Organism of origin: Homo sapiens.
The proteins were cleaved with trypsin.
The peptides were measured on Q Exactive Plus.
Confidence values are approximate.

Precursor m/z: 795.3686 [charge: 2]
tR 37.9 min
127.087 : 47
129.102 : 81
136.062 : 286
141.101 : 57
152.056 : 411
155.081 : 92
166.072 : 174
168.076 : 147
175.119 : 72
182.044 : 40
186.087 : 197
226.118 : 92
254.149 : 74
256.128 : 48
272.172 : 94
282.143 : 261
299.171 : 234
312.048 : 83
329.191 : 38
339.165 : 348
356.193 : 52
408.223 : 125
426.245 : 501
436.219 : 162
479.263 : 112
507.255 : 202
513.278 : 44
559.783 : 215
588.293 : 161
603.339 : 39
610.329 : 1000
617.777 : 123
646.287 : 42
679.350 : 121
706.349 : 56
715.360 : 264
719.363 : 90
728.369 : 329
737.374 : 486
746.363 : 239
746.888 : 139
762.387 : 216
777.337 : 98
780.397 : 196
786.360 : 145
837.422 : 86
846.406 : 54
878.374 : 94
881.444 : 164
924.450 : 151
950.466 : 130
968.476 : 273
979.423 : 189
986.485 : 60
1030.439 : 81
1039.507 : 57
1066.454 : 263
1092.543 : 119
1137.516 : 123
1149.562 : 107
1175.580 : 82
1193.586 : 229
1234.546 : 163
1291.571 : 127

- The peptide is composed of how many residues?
  Peptide length = 16 residues.

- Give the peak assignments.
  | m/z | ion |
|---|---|
| 127.087 | internal GP-CO |
| 155.081 | internal GP |
| 168.076 | b2-H2O |
| 175.119 | y1 |
| 186.087 | b2 |
| 226.118 | internal GPA |
| 256.128 | internal PAS |
| 272.172 | y2 |
| 282.143 | b3-NH3 |
| 299.171 | b3 |
| 329.191 | y3 |
| 339.165 | b4-NH3 |
| 356.193 | b4 |
| 426.245 | y4 |
| 436.219 | b5-NH3 |
| 507.255 | b6-NH3 |
| 513.278 | y5 |
| 610.329 | y6 |
| 617.777 | y12²⁺ |
| 646.287 | y13²⁺ |
| 679.350 | y7-H3PO4 |
| 777.337 | y7 |
| 780.397 | y8-H3PO4 |
| 786.360 | prec-H2O²⁺ |
| 878.374 | y8 |
| 881.444 | y9-H3PO4 |
| 968.476 | y10-H3PO4 |
| 979.423 | y9 |
| 1039.507 | y11-H3PO4 |
| 1066.454 | y10 |
| 1193.586 | y13-H3PO4 |
| 1234.546 | y12 |
| 1291.571 | y13 |

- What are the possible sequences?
  QGLGPASTTS[Phospho]PSPGPR
Estimated probability: 99%